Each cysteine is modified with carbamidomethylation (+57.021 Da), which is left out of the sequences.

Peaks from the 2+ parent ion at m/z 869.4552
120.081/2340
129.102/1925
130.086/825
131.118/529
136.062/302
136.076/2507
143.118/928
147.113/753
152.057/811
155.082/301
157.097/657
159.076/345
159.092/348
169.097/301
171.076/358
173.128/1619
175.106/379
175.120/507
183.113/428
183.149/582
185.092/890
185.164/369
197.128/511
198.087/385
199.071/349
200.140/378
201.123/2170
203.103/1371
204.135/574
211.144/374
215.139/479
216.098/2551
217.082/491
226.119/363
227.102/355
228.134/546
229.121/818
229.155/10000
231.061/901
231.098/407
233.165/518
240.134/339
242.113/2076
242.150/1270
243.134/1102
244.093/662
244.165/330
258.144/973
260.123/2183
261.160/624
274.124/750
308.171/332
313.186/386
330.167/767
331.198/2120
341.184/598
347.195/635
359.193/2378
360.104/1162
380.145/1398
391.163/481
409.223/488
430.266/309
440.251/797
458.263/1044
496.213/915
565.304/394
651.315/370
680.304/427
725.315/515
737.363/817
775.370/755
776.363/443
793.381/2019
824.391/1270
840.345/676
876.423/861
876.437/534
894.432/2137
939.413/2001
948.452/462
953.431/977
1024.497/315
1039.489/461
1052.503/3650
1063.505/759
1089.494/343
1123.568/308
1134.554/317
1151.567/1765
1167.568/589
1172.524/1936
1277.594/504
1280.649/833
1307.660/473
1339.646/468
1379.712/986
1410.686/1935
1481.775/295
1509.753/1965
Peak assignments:
229.155,y2
1167.568,y12
1280.649,y13
1379.712,y14
203.103,b2
260.123,b3
359.193,b4
458.263,b5
1339.646,b14
1410.686,b15
1509.753,b16
211.144,y2-H2O
185.092,b2-H2O
242.113,b3-H2O
341.184,b4-H2O
440.251,b5-H2O
175.106,a2
331.198,a4
430.266,a5
240.134,int. TGV-H2O
258.144,int. TGV
308.171,int. HAV
Candidates, best first:
  TTGVVLDSGDGVTHAVPI [90%]
Monoisotopic mass: 1736.8945 Da; Matched intensity: 34%; Cleavages seen: 8 of 17; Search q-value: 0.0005; Observed mass: 1736.896 Da; Cleavage: one end was not made by the enzyme; Stretches of unproven order: D7-H14, P17-I18

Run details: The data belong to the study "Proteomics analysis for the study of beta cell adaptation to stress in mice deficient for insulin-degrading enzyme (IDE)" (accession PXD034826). The sample derives from Mus musculus. Recorded for this sample: strain: NOD; material: pancreatic islets. The sample was digested using trypsin. Instrument of acquisition: timsTOF. Peaks come from MaxQuant's processed lists, in which most multiply charged fragments are given as 1+.